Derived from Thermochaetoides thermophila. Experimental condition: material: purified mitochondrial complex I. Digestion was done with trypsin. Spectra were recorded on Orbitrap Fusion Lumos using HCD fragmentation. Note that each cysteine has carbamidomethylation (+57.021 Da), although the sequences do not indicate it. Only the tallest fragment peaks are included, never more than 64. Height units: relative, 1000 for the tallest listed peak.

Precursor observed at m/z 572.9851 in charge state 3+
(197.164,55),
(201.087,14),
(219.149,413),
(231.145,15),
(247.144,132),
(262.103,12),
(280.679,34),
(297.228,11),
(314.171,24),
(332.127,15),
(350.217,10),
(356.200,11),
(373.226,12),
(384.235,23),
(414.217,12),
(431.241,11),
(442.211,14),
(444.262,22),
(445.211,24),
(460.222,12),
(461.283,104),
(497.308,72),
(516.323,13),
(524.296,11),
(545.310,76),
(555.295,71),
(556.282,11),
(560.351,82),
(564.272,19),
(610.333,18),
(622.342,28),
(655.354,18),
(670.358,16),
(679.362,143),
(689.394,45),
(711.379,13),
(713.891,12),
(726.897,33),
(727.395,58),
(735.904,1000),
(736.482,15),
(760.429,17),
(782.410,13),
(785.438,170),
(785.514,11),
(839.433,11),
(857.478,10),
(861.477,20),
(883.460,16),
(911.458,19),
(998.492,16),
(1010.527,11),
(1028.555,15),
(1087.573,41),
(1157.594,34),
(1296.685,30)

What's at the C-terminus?
Arginine (R)

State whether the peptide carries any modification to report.
No reportable modification.

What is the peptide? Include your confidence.
1. FVLNRPETAEVGTKR [0.99]

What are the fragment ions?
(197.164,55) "?",
(201.087,14) "internal AE",
(219.149,413) "a2",
(231.145,15) "y4^2",
(247.144,132) "b2",
(262.103,12) "?",
(280.679,34) "y5^2",
(297.228,11) "?",
(314.171,24) "?",
(332.127,15) "?",
(350.217,10) "?",
(356.200,11) "?",
(373.226,12) "?",
(384.235,23) "internal LNR",
(414.217,12) "?",
(431.241,11) "y8^2",
(442.211,14) "?",
(444.262,22) "?",
(445.211,24) "?",
(460.222,12) "?",
(461.283,104) "y4",
(497.308,72) "?",
(516.323,13) "?",
(524.296,11) "?",
(545.310,76) "?",
(555.295,71) "?",
(556.282,11) "?",
(560.351,82) "y5",
(564.272,19) "?",
(610.333,18) "?",
(622.342,28) "y11^2",
(655.354,18) "?",
(670.358,16) "y12-H2O^2",
(679.362,143) "y12^2",
(689.394,45) "y6",
(711.379,13) "?",
(713.891,12) "?",
(726.897,33) "y13-H2O^2",
(727.395,58) "y13-NH3^2",
(735.904,1000) "y13^2",
(736.482,15) "?",
(760.429,17) "y7",
(782.410,13) "?",
(785.438,170) "y14^2",
(785.514,11) "?",
(839.433,11) "b7-NH3",
(857.478,10) "?",
(861.477,20) "y8",
(883.460,16) "?",
(911.458,19) "?",
(998.492,16) "?",
(1010.527,11) "?",
(1028.555,15) "b9",
(1087.573,41) "y10",
(1157.594,34) "b10",
(1296.685,30) "?"

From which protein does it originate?
Zn(2)-C6 fungal-type domain-containing protein (CTHT_0050850, G0SD53, Chaetomium thermophilum), residues 542 to 556.

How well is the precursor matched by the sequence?
Calc. m/z 572.9846, error +0.9 ppm.

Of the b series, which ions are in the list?
b2, b9 and b10.

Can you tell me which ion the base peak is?
For m/z 735.904, the assignment is y13^2: the last 13 residues (LNRPETAEVGTKR), charge 2+.